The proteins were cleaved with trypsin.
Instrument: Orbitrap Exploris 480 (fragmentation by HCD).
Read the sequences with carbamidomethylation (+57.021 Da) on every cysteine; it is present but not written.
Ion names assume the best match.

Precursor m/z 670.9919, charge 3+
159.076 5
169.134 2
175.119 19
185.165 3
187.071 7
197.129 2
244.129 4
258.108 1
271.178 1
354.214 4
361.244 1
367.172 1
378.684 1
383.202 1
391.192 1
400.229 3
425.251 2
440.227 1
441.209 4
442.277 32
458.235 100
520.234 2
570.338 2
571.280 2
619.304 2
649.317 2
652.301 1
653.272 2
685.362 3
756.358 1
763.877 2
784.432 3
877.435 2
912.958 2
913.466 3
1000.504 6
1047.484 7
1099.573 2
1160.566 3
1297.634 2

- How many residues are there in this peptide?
  19 residues.

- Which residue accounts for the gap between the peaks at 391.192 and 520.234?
  The spacing of 129.042 matches glutamate (E), whose residue mass is 129.043.

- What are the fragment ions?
  175.119 → y1
187.071 → b2
1047.484 → y9
159.076 → a2
913.466 → y17(2+) isotope
1160.566 → y10
649.317 → y11(2+)
619.304 → y5
912.958 → y17(2+)
877.435 → y16(2+)
520.234 → y4
1297.634 → y11
763.877 → y13(2+)
367.172 → int TQH
756.358 → y6
378.684 → y6(2+)
391.192 → y3
258.108 → b3

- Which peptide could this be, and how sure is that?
  #1 GEAGGITQHIGAYHVETDR, very high

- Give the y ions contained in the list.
  y1, y3, y4, y5, y6, y9, y10, y11, y13, y16 and y17.

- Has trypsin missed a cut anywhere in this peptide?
  Count: 0.

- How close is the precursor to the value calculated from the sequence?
  The theoretical value, m/z 670.9924, yields a relative error of -0.8 ppm.